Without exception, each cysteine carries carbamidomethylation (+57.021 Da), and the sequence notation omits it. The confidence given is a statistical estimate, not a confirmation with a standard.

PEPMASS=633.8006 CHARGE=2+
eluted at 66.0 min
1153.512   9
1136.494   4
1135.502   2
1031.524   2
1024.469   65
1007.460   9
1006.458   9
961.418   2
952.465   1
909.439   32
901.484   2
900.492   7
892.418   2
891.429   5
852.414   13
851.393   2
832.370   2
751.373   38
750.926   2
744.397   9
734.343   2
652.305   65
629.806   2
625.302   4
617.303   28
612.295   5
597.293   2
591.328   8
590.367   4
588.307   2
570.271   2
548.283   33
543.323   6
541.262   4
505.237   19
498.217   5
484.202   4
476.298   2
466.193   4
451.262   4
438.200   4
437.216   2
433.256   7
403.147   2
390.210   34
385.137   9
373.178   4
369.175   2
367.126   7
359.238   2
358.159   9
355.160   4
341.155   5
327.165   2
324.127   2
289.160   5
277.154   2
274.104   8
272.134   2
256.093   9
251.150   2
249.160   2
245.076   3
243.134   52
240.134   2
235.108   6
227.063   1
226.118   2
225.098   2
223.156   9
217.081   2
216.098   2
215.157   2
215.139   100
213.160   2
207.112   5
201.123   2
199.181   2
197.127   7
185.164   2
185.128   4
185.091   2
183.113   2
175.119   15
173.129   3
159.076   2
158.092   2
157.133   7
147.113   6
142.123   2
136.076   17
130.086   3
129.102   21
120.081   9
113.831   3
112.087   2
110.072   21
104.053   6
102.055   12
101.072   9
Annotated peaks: y1 +R 175.119 | y2 +N 289.160 | y3 +T 390.210 | y4 +D 505.237 | y5 +F 652.305 | y6 +V 751.373 | y7 +T 852.414 | y8 +G 909.439 | y9 +D 1024.469 | y10 +E 1153.512 | b2 +LE 243.134 | b3 +D 358.159 | y1-NH3 158.092 | y2-NH3 272.134 | y6-NH3 734.343 | y8-H2O 891.429 | y8-NH3 892.418 | y9-H2O 1006.458 | y10-H2O 1135.502 | y10-NH3 1136.494 | b5-H2O 498.217 | b6-H2O 597.293 | a2 215.139 | int. GT 159.076 | int. TV-CO 173.129 | int. TV-H2O 183.113 | int. TV 201.123 | int. TN 216.098 | int. DT 217.081 | int. ED 245.076 | int. DGT-H2O 256.093 | int. DGT 274.104 | int. EDGT 403.147 | imm(E) 102.055 | imm(R-NH3) 112.087 | imm(F) 120.081 | y9-H2O 13C 1007.460
Assignment: LEDGTVFDTNR
Chance of being right: 99%
Chemical formula: C53H83N15O21 | Monoisotopic mass: 1265.5888 Da | Precursor mass error: -1.7 ppm | Explained intensity: 62% | Cleavages seen: 10 of 10 | From protein: peptidylprolyl isomerase (NEMVEDRAFT_v1g129106, A7SRS8) | Location: 138-148 | Residues the ladder does not order: none

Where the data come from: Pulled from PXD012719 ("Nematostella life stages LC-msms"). Sample origin: Nematostella vectensis. The digestion used trypsin. Acquisition details: instrument Q Exactive, fragmentation HCD.